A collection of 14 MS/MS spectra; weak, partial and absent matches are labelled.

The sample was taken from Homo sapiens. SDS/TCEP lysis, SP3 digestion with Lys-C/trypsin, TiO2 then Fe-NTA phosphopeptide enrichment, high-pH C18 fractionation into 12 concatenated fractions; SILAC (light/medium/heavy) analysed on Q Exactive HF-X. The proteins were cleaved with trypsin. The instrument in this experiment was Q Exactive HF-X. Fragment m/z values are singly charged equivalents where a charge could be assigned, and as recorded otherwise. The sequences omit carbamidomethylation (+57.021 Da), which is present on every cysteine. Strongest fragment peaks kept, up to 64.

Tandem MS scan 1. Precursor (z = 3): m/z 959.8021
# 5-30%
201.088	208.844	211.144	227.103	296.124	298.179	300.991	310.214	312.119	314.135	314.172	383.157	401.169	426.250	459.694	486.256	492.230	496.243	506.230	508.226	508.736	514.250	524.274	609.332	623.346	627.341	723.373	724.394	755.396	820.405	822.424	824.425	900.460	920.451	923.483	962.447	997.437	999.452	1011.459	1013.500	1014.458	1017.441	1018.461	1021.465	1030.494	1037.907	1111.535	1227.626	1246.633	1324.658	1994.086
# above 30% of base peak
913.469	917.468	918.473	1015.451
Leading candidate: EAEALLQSMGLTPESPIVPPPMS(ph)PSSK(+4)
Match probability: 0.55
Could also be: EAEALLQSMGLTPESPIVPPPMSPS(ph)SK(+4), probability 0.20; EAEALLQSMGLTPESPIVPPPMSPSS(ph)K(+4), probability 0.15
The fragments leave the site open.
Matched peaks (top candidate):
ion	m/z
y9	1011.46
y9²⁺	506.23
b2	201.09
b4	401.17
b5	514.25
b6	627.34
b7	755.40
b10	1030.49
b3-H2O	312.12
b4-H2O	383.16
b5-H2O	496.24
b6-H2O	609.33
b8-H2O	824.43
b13-NH3	1324.66
a5	486.26
PES-H2O internal	296.12
SPI internal	298.18
PIV internal	310.21
PES internal	314.14
EAL internal	314.17
PESPI internal	524.27
PESPIV internal	623.35

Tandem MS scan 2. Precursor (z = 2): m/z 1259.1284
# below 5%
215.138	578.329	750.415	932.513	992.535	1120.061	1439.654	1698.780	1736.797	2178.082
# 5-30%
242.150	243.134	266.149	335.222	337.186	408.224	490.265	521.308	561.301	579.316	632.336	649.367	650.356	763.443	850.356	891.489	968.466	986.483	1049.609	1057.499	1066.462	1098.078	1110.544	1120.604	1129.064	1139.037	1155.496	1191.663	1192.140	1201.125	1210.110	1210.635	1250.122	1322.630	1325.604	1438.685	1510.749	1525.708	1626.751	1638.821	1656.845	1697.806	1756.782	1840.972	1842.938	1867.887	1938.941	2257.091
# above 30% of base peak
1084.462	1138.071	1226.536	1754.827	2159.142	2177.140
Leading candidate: ELPPAAAIGATSLVAAPHSSSSS(ph)PSK(+4)
Match probability: 0.30
Could also be: ELPPAAAIGATSLVAAPHSSS(ph)SSPSK(+4), probability 0.20; ELPPAAAIGATSLVAAPHS(ph)SSSSPSK(+4), probability 0.15; ELPPAAAIGATSLVAAPHSSSS(ph)SPSK(+4), probability 0.15; something else, probability 0.20
The fragments leave the site open.
Matched peaks (top candidate):
ion	m/z
y3	335.22
y8	850.36
y10	1084.46
y11	1155.50
y12	1226.54
y13	1325.60
y14	1438.69
y15	1525.71
y16	1626.75
y17	1697.81
y18	1754.83
y19	1867.89
y20	1938.94
y23	2178.08
y24²⁺	1138.07
b2	243.13
b6	579.32
b7	650.36
b8	763.44
b10	891.49
b11	992.54
y10-H3PO4	986.48
y10-H2O	1066.46
y18-H3PO4	1656.85
y18-H2O	1736.80
y20-H3PO4	1840.97
y24-H3PO4	2177.14
y24-H2O	2257.09
y24-H2O²⁺	1129.06
b5-H2O	490.27
b6-H2O	561.30
b7-H2O	632.34
a2	215.14
prec-H2O²⁺	1250.12
AIG internal	242.15
PPA internal	266.15
PPAA internal	337.19
PPAAA internal	408.22
PPAAAI internal	521.31

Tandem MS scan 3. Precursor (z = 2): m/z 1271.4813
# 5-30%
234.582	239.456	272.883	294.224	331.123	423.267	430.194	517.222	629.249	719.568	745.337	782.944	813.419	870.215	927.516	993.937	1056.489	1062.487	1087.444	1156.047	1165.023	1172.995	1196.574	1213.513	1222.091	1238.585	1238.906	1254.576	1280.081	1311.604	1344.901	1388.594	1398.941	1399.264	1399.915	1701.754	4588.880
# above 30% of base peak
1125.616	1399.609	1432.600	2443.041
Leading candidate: TAAGEYDS(ph)VSES(ph)EDEEM(ox)LEIR(+6)
Match probability: 0.45
Could also be: TAAGEYDSVS(ph)ES(ph)EDEEM(ox)LEIR(+6), probability 0.15; TAAGEY(ph)DSVSES(ph)EDEEM(ox)LEIR(+6), probability 0.05; something else, probability 0.35
The fragments leave the site open.
Matched peaks (top candidate):
ion	m/z
y2	294.22
y3	423.27
y8	1056.49
b5	430.19
y10-H3PO4	1254.58

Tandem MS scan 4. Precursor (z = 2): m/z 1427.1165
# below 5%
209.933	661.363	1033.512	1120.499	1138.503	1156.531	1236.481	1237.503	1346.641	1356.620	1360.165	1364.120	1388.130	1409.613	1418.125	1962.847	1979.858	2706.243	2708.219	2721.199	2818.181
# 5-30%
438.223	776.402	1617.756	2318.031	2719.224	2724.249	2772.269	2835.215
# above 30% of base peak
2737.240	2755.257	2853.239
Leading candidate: R(+6)QLQEDQENNLQDNQTSNSS(ph)PCR(+6)
Match probability: 0.40
Could also be: R(+6)QLQEDQENNLQDNQTSNS(ph)SPCR(+6), probability 0.05; R(+6)QLQEDQENNLQDNQTS(ph)NSSPCR(+6), probability 0.05; something else, probability 0.50
The fragments leave the site open.
Matched peaks (top candidate):
ion	m/z
y3	438.22
y10	1236.48
b6	776.40
b8	1033.51
b13	1617.76
y10-H3PO4	1138.50
y17-H3PO4	1979.86
b20-H3PO4	2318.03
prec-H2O²⁺	1418.13
prec	2853.24

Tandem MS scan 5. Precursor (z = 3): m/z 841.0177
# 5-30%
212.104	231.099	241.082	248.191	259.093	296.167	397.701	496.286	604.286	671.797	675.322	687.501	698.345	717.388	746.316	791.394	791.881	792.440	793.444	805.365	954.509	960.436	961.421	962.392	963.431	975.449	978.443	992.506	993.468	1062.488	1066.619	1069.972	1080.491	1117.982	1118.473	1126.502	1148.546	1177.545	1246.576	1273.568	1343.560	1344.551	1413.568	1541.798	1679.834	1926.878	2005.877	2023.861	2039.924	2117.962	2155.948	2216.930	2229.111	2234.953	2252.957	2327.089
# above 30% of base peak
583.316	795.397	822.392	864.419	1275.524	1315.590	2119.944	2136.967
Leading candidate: GLPNGPTHAFSS(ph)PSES(ph)PDSTVDR(+6)
Match probability: 0.80
Could also be: GLPNGPTHAFS(ph)SPSES(ph)PDSTVDR(+6), probability 0.15
The fragments leave the site open.
Matched peaks (top candidate):
ion	m/z
y2	296.17
y4	496.29
y5	583.32
y6	698.35
y7	795.40
y8	962.39
y11	1275.52
b10	992.51
y8-H3PO4	864.42
y9-H3PO4	993.47
y10-H3PO4	1080.49
y11-H3PO4	1177.55
y12-H3PO4	1344.55
y21-H3PO4	2252.96
b12-H3PO4	1148.55
PNGPTH internal	604.29

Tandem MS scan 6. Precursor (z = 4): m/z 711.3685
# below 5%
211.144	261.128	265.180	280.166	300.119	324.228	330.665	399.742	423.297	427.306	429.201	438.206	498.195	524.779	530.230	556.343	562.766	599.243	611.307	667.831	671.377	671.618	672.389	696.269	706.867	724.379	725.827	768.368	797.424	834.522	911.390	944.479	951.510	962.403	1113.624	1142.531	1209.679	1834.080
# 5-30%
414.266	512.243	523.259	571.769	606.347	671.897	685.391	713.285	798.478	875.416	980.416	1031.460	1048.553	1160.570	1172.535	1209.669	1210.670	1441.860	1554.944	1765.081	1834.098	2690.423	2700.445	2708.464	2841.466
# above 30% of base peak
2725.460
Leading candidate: R(+6)TGSDHTNPTS(ph)PLLVK(+4)PSDLLEENK(+4)
Match probability: 0.75
Could also be: R(+6)TGSDHTNPT(ph)SPLLVK(+4)PSDLLEENK(+4), probability 0.10
The fragments leave the site open.
Matched peaks (top candidate):
ion	m/z
y2	265.18
y8	951.51
y9	1048.55
y9²⁺	524.78
b5	523.26
b6²⁺	330.67
b8	875.42
b8²⁺	438.21
b13²⁺	725.83
b8-H2O²⁺	429.20
b11-H3PO4	1142.53
b11-H3PO4²⁺	571.77
prec-H2O⁴⁺	706.87

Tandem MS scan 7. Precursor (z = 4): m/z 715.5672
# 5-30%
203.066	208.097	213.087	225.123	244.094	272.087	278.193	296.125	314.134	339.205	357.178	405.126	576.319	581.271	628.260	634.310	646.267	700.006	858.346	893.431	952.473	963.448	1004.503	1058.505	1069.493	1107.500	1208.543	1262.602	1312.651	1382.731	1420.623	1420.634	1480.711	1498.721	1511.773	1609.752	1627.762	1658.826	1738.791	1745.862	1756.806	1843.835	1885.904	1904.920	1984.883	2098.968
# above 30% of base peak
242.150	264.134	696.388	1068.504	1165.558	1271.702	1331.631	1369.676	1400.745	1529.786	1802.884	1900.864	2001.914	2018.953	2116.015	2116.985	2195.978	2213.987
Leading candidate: LQDSSDPDTGSEEEGSSR(+6)LS(ph)PPHSPR(+6)
Match probability: 0.70
Could also be: LQDSSDPDTGSEEEGS(ph)SR(+6)LSPPHSPR(+6), probability 0.15; LQDSSDPDTGSEEEGSS(ph)R(+6)LSPPHSPR(+6), probability 0.10
The fragments leave the site open.
Matched peaks (top candidate):
ion	m/z
y2	278.19
y6	696.39
y11	1312.65
y12	1369.68
y13	1498.72
y14	1627.76
y15	1756.81
y16	1843.84
y17	1900.86
y18	2001.91
y20	2213.99
y20²⁺	1107.50
b2	242.15
b3	357.18
b6	646.27
b8	858.35
y12-H3PO4	1271.70
y13-H3PO4	1400.75
y13-H2O	1480.71
y14-H3PO4	1529.79
y14-H2O	1609.75
y15-H3PO4	1658.83
y15-H2O	1738.79
y16-H3PO4	1745.86
y17-H3PO4	1802.88
y18-NH3	1984.88
y18-H3PO4²⁺	952.47
y19-H3PO4	2018.95
y20-H3PO4	2116.02
y20-H2O	2195.98
y20-H3PO4²⁺	1058.51
b2-NH3	225.12
b6-H2O	628.26
DS internal	203.07
DP internal	213.09
QD internal	244.09
PDT-H2O internal	296.13
PDT internal	314.13
DSSD internal	405.13

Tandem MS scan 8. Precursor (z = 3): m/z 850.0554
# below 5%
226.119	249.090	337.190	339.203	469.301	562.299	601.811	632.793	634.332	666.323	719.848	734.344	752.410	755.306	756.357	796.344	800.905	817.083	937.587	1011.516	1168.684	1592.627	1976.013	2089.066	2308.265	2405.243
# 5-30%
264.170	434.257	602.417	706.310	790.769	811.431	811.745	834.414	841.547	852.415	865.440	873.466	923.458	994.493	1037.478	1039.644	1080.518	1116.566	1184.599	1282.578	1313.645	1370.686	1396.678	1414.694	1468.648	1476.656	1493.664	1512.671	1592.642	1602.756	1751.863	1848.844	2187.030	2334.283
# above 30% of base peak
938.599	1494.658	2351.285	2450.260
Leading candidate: GGAHLTESVAAPDSGASS(ph)PAAAEPGEK(+4)
Match probability: 0.45
Could also be: GGAHLTESVAAPDSGAS(ph)SPAAAEPGEK(+4), probability 0.20; something else, probability 0.35
The fragments leave the site open.
Matched peaks (top candidate):
ion	m/z
y4	434.26
y6	634.33
y9	873.47
b7	666.32
b9	852.42
b10	923.46
b11	994.49
b9-H2O	834.41

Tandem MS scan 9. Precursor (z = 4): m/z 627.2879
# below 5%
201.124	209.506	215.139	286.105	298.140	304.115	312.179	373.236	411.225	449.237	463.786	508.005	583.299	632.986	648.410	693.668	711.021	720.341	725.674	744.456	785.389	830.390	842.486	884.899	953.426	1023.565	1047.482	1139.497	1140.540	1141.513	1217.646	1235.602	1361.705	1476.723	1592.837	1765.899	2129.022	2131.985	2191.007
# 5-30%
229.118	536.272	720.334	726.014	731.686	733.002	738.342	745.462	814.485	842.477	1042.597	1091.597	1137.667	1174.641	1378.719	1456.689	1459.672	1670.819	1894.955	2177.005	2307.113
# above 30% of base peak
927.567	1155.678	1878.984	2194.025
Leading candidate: TLDS(ph)DEER(+6)PR(+6)PAPPDW(ox)SHMR(+6)
Match probability: 0.70
Could also be: something else, probability 0.30
Matched peaks:
ion	m/z
y2	312.18
y3	449.24
y4	536.27
y5	738.34
y8	1047.48
y14	1765.90
y15	1894.96
y17	2177.01
b2	215.14
b12	1459.67
b15²⁺	884.90
y5-H2O	720.33
y18-H3PO4	2194.03
y19-H3PO4	2307.11
b12-H3PO4	1361.71
b15-H3PO4	1670.82

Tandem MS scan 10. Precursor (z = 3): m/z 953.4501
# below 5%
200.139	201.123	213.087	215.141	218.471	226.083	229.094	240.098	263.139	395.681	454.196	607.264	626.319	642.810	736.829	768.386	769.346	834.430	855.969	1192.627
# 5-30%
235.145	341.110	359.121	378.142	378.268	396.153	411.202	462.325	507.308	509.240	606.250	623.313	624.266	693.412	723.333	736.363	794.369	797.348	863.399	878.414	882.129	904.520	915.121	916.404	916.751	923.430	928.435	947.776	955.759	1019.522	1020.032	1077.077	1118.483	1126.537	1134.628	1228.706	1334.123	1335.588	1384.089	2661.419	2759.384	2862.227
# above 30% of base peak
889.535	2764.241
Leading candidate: EEHLDVAS(ph)PDK(+4)ASS(ph)PELPVSVENIK(+4)
Match probability: 0.40
Could also be: EEHLDVASPDK(+4)AS(ph)S(ph)PELPVSVENIK(+4), probability 0.35; EEHLDVAS(ph)PDK(+4)AS(ph)SPELPVSVENIK(+4), probability 0.10
The fragments leave the site open.
Matched peaks (top candidate):
ion	m/z
y3	378.27
y4	507.31
y6	693.41
y8	889.54
y11	1228.71
b3	396.15
b4	509.24
b5	624.27
b6	723.33
b7	794.37
y14-H2O²⁺	768.39
y19-H3PO4²⁺	1019.52
b3-H2O	378.14
b5-H2O	606.25
b8-H3PO4	863.40
b20-NH3²⁺	1118.48
prec-NH3³⁺	947.78
PVSVEN internal	626.32
y19-H3PO4²⁺ isotope	1020.03

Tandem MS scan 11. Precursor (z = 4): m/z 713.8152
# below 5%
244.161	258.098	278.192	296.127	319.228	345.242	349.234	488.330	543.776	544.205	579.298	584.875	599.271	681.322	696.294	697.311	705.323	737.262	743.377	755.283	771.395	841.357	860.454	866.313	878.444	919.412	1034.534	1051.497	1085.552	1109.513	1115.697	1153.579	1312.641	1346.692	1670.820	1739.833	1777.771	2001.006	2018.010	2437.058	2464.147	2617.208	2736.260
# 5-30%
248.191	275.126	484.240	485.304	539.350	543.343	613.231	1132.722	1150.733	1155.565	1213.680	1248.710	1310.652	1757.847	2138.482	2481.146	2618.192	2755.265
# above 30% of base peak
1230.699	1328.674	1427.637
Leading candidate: HHYDSDEK(+4)S(ph)ETR(+6)ENGVTDDLDAPK(+4)
Match probability: 0.30
Could also be: HHYDS(ph)DEK(+4)SETR(+6)ENGVTDDLDAPK(+4), probability 0.20; HHYDSDEK(+4)SET(ph)R(+6)ENGVTDDLDAPK(+4), probability 0.15; something else, probability 0.35
The fragments leave the site open.
Matched peaks (top candidate):
ion	m/z
y2	248.19
y3	319.23
y8	878.44
y10	1034.53
b2	275.13
b6	755.28
y23-H3PO4	2617.21
b6-H2O	737.26
b7-H2O	866.31
b15-H3PO4	1777.77
y23-H3PO4 isotope	2618.19

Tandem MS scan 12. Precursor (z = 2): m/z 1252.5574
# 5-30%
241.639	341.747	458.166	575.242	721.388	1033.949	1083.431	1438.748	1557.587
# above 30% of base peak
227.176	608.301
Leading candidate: ILLPSFQDS(ph)EDDDDILPNMDK(+4)
Match probability: 0.30
Could also be: ILLPS(ph)FQDSEDDDDILPNMDK(+4), probability 0.25; something else, probability 0.45
The fragments leave the site open.
Matched peaks (top candidate):
ion	m/z
y5	608.30
y6	721.39
b2	227.18
y18-H3PO4²⁺	1033.95
PSFQD internal	575.24

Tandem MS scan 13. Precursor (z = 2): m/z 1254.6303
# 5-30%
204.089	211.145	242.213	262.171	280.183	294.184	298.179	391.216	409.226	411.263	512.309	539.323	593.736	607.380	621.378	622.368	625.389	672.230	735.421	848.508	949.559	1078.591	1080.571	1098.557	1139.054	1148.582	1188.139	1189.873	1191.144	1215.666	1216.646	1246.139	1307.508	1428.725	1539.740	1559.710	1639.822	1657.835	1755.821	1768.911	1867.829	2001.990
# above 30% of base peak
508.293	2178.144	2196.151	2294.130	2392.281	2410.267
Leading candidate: ITPLSLQTQGSS(ph)HETLNIVEEK(+4)
Match probability: 0.55
Could also be: ITPLSLQTQGS(ph)SHETLNIVEEK(+4), probability 0.40
The fragments leave the site open.
Matched peaks (top candidate):
ion	m/z
y2	280.18
y3	409.23
y4	508.29
y5	621.38
y6	735.42
y7	848.51
y8	949.56
y9	1078.59
y10	1215.67
y15	1755.82
y20	2294.13
b5	512.31
b6	625.39
b14	1559.71
y2-H2O	262.17
y3-H2O	391.22
y13-H3PO4	1428.73
y15-H3PO4	1657.84
y20-H3PO4	2196.15
y20-NH3²⁺	1139.05
b3-H2O	294.18
b6-H2O	607.38
prec-NH3²⁺	1246.14
PL internal	211.15
PLS internal	298.18
PLSL internal	411.26
PLSLQ internal	539.32

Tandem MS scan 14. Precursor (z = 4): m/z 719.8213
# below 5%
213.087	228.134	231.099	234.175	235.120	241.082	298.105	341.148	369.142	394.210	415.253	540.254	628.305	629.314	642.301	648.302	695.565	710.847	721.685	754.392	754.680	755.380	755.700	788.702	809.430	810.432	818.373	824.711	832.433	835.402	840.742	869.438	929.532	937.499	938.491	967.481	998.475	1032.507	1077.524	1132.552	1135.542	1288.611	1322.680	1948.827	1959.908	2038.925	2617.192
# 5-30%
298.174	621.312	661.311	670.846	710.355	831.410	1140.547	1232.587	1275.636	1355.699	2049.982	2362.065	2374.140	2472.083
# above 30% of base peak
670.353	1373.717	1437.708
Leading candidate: EEGAQTLEEDR(+6)AQT(ph)PHEDGGPQPHR(+6)
Match probability: 0.50
Could also be: EEGAQT(ph)LEEDR(+6)AQTPHEDGGPQPHR(+6), probability 0.40
The fragments leave the site open.
Matched peaks (top candidate):
ion	m/z
y3	415.25
y7	754.39
y8	869.44
y9	998.48
y10	1135.54
y11	1232.59
y20	2362.07
y18-H3PO4	2049.98
y20-H3PO4²⁺	1132.55
y21-H2O	2472.08
b2-H2O	241.08
b3-H2O	298.11
b4-H2O	369.14
a2	231.10